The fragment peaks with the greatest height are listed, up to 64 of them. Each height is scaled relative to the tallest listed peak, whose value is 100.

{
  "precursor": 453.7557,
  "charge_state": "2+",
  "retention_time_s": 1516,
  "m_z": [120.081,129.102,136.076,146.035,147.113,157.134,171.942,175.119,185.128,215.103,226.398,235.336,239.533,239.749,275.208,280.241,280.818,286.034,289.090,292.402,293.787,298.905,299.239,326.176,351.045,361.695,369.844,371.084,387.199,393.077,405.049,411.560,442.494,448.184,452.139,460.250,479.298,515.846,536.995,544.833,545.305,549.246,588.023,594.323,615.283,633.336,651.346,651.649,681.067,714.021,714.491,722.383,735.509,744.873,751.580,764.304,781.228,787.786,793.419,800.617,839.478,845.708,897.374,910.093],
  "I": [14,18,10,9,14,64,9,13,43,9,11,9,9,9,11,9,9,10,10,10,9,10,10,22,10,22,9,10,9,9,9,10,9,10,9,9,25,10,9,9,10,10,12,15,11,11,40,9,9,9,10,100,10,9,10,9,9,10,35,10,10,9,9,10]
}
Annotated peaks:
147.113 y1 +K
479.298 y4 +KFG
594.323 y5 +D
722.383 y6 +Q
361.695 y6++
793.419 y7 +A
185.128 b2 +IA
129.102 y1-H2O
157.134 a2
120.081 Imm-F
Proposed sequence: IAQDKFGK
Match probability: 95%
Mods: none
Formula: C41H67N11O12
Bond coverage: 5 of 7
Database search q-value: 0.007
Protein's organism: Chlamydomonas reinhardtii
Neutral mass: 905.497 Da
Order not shown by the fragments: K5-G7

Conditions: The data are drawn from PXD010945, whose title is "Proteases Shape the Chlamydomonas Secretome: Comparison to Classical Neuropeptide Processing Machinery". Species sampled: Chlamydomonas reinhardtii. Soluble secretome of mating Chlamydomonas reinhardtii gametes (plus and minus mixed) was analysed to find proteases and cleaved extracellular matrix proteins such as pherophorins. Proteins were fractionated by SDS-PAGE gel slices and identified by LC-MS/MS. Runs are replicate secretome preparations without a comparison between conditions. Sample details: material: soluble secretome of mating gametes; extract: SDS-PAGE gel slice, tryptic digest. The enzyme used for digestion was trypsin. Measured on Orbitrap Fusion.